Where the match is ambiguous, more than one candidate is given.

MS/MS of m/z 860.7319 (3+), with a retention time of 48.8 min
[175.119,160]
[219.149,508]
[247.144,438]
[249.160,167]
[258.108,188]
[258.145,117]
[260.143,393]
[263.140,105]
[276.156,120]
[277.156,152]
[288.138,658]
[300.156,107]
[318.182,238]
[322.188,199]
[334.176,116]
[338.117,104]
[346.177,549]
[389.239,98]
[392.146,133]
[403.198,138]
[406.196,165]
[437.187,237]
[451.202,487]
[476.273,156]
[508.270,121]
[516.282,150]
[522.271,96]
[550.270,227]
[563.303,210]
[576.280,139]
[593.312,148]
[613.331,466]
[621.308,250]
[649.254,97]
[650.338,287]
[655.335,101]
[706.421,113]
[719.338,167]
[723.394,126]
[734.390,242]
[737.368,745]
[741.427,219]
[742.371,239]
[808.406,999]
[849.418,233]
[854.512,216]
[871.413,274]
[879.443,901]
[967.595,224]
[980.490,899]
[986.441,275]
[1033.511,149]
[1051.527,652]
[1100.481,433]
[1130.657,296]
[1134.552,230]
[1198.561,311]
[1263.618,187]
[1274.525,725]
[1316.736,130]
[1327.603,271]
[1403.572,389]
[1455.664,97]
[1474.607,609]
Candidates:
1. LC(pam)YVALDFEQEM(ox)ATAASSSSLEK: medium, 75%
2. anything else: very low, 25%
Fragment annotation: 258.108 EQ internal, 258.145 y2-H2O, 260.143 a2, 263.140 YV internal, 276.156 y2, 288.138 b2, 300.156 ALD internal, 334.176 YVA internal, 338.117 C(pam)Y internal, 389.239 y3, 392.146 DFE internal, 437.187 C(pam)YV internal, 451.202 b3, 476.273 y4, 550.270 b4, 563.303 y5, 593.312 a5, 621.308 b5, 650.338 y6, 734.390 b6, 737.368 y7, 808.406 y8, 849.418 b7, 879.443 y9, 980.490 y10, 1033.511 y11-H2O, 1051.527 y11, 1198.561 y12, 1327.603 y13, 1455.664 y14

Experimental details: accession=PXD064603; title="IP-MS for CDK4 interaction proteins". Sample from Homo sapiens. Conditions of this sample: strain: HEK-293T; material: cells; genotype: Flag-CDK4 overexpression; treatment: anti-Flag immunoprecipitation; time: 48 h after transfection; extract: Flag M2-agarose pull-down, SDS-PAGE. Proteins were digested with trypsin. Spectra from Orbitrap Fusion Lumos, fragmentation method HCD.